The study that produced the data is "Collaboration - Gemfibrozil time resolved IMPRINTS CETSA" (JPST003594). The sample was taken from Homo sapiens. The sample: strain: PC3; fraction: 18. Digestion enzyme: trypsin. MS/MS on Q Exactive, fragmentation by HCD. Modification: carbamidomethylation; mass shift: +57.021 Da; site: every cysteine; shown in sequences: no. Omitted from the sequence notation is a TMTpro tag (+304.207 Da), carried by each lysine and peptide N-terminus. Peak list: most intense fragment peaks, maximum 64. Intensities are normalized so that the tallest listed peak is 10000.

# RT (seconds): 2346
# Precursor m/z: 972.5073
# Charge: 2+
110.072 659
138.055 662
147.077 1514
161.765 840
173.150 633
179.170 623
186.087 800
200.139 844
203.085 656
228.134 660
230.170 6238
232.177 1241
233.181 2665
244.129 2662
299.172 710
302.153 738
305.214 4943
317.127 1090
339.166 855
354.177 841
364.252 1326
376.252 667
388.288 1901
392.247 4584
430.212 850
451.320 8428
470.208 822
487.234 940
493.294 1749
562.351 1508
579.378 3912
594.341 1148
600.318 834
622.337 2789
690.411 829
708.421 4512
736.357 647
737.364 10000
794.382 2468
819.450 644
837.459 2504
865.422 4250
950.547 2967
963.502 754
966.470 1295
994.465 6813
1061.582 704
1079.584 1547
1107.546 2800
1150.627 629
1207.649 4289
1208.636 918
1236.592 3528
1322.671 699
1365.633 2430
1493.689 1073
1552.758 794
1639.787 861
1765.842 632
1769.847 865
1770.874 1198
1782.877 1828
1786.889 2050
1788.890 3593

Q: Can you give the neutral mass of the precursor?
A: 1943.000 Da, calculated as (m/z − 1.00728) × 2.

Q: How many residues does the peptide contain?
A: It has 12 residues.

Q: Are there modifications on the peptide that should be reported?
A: No, there is none to report.

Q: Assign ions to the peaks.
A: 451.320 (y1 +K) | 579.378 (y2 +Q) | 708.421 (y3 +E) | 837.459 (y4 +E) | 950.547 (y5 +L) | 1079.584 (y6 +E) | 1150.627 (y7 +A) | 1207.649 (y8 +G) | 1322.671 (y9 +D) | 1552.758 (y11 +TE) | 392.247 (b1 +S) | 493.294 (b2 +T) | 622.337 (b3 +E) | 737.364 (b4 +D) | 794.382 (b5 +G) | 865.422 (b6 +A) | 994.465 (b7 +E) | 1107.546 (b8 +L) | 1236.592 (b9 +E) | 1365.633 (b10 +E) | 1493.689 (b11 +Q) | 562.351 (y2-17) | 690.411 (y3-18) | 819.450 (y4-18) | 1061.582 (y6-18) | 364.252 (a1) | 594.341 (a3) | 966.470 (a7) | 963.502 (precursor-18(2+)) | 305.214 (tag ion)

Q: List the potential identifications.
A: STEDGAELEEQK (almost certain, 99%)

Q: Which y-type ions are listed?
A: y1, y2, y3, y4, y5, y6, y7, y8, y9 and y11.

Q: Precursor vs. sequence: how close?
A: The theoretical value, m/z 972.5063, yields a relative error of +1.0 ppm.

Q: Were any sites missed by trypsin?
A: Count: 0.